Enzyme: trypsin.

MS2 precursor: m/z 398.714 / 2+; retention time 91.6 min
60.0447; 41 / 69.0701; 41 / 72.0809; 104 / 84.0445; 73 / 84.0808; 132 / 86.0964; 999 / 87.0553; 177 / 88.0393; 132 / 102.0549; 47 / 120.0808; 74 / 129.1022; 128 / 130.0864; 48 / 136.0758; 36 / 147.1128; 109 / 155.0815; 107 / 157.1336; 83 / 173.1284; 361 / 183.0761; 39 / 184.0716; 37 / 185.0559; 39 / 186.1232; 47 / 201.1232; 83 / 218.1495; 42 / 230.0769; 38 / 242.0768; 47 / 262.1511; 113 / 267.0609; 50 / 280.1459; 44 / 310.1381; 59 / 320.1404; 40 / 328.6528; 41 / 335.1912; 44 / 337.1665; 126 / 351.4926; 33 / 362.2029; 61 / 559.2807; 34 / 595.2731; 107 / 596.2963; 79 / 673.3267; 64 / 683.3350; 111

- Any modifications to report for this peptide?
  Negative.

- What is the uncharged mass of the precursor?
  Evaluating 2 × (m/z − 1.00728) gives 795.413 Da.

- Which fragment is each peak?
  147.1128 [y1], 362.2029 [y3], 683.3350 [y6], 201.1232 [b2], 129.1022 [y1-H2O], 130.0864 [y1-NH3], 173.1284 [a2], 60.0447 [S immonium], 84.0445 [Q-NH3 immonium], 84.0808 [K-NH3 immonium], 86.0964 [L/I immonium], 120.0808 [F immonium]

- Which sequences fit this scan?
  LSSFSQK (prob. 0.85)

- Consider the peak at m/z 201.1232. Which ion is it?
  Assignment for m/z 201.1232: b2, i.e. the first 2 residues (LS), charge 1+.